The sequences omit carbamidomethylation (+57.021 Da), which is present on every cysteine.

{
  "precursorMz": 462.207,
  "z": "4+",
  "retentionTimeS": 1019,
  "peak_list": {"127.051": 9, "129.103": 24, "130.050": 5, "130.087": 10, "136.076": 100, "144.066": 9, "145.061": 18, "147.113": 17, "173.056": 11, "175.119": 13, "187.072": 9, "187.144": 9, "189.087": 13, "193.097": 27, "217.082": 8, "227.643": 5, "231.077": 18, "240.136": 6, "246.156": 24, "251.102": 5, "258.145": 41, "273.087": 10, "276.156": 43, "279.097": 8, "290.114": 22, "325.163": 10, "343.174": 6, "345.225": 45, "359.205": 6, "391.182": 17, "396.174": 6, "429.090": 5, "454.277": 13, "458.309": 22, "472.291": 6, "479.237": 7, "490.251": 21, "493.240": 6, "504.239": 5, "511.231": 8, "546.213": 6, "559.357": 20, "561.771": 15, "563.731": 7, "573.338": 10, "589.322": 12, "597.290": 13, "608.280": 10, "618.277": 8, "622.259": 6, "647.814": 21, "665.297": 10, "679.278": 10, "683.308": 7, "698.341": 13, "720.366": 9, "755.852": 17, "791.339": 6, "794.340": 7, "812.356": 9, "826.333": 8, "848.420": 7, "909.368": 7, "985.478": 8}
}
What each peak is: {"y1 +K": 147.113, "y2 +E": 276.156, "y3 +D": 391.182, "y4 +V": 490.251, "y5 +V": 589.322, "y6 +M": 720.366, "y7 +Q": 848.420, "y8 +H": 985.478, "y8 2+": 493.240, "y9 2+ +H": 561.771, "y10 2+ +A": 597.290, "y11 2+ +T": 647.814, "y12 2+ +T": 698.341, "y13 2+ +D": 755.852, "y13 3+": 504.239, "b2 +DG": 173.056, "b10 2+": 563.731, "y1-H2O": 129.103, "y1-NH3": 130.087, "y2-H2O": 258.145, "a2": 145.061, "internal DT-CO": 189.087, "internal DT": 217.082, "internal YD-CO": 251.102, "internal YD": 279.097, "imm. Y": 136.076}
Potential peptides:
  DGYDTTAHHQMVVDEK (almost certain)
Modifications: none
Elemental formula: C77H116N22O29S
Share of listed intensity explained: 52%
Cleavages seen: 14 of 15
Protein's organism: Photorhabdus laumondii
Observed mass: 1844.799 Da
Order taken from the database: D1-G2

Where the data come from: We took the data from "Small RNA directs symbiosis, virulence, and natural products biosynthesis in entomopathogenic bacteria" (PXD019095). Organism of origin: Photorhabdus laumondii. Protease for the digest: trypsin. Spectra from Q Exactive.